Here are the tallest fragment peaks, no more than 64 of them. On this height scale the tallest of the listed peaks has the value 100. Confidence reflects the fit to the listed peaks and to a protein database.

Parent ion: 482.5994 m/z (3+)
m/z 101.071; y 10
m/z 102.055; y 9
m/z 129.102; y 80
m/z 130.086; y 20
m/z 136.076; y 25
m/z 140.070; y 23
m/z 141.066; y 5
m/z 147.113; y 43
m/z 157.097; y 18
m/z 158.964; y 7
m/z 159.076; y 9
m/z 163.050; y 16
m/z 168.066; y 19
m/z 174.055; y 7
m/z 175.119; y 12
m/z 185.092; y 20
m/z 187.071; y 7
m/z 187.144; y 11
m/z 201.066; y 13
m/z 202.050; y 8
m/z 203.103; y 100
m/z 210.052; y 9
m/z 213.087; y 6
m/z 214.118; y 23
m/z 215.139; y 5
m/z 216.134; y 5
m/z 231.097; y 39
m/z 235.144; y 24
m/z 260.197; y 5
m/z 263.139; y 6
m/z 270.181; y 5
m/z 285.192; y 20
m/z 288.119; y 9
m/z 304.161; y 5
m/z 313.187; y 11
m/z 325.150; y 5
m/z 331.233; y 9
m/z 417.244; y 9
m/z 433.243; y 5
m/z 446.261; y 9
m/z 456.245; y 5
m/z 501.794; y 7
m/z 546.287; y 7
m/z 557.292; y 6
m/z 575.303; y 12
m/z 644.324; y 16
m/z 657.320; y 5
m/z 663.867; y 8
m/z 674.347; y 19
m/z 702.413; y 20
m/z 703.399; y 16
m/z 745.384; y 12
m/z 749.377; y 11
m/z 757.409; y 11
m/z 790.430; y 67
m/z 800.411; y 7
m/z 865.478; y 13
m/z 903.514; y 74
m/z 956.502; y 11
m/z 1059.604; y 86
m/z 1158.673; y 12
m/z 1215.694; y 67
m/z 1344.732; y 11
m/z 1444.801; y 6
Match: TEGVGVLSKEDAIK
P(correct): 0.99
Bonds covered: 13 of 13
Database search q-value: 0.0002
Protein: NADH-quinone oxidoreductase subunit D (nuoD, A0A060HPD0)
Organism: Nitrososphaera viennensis
Observed mass: 1444.776 Da
Interpreted peaks: imm. E 102.055, y1-H2O 129.102, y1-NH3 130.086, y1 147.113, int(GV) 157.097, int(EG-CO) 159.076, int(EG) 187.071, a2 203.103, b2-H2O 213.087, int(GVG) 214.118, int(SK) 216.134, b2 231.097, y2 260.197, int(GVL) 270.181, b3 288.119, int(GVGV) 313.187, y3 331.233, y4 446.261, y9²⁺ 501.794, y5-H2O 557.292, y5 575.303, y13-H2O²⁺ 663.867, y6 703.399, y7 790.430, y8 903.514, y10 1059.604, y11 1158.673, y12 1215.694, y13 1344.732

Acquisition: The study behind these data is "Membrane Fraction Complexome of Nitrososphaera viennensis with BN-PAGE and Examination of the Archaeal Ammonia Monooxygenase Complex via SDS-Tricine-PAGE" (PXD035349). The sample under study is from Nitrososphaera viennensis EN76. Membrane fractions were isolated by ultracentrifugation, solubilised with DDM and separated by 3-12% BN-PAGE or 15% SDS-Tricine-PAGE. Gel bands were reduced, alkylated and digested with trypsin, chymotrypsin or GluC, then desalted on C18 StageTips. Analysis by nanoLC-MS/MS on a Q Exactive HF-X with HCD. Sample conditions: strain: EN76; material: membrane fraction; medium: freshwater medium with ammonium chloride and pyruvate; setting: continuous bioreactor culture; extract: n-dodecyl-beta-D-maltoside solubilised membrane proteins, gel bands. Digestion of the proteins employed trypsin. Fragment m/z values are singly charged equivalents where a charge could be assigned, and as recorded otherwise.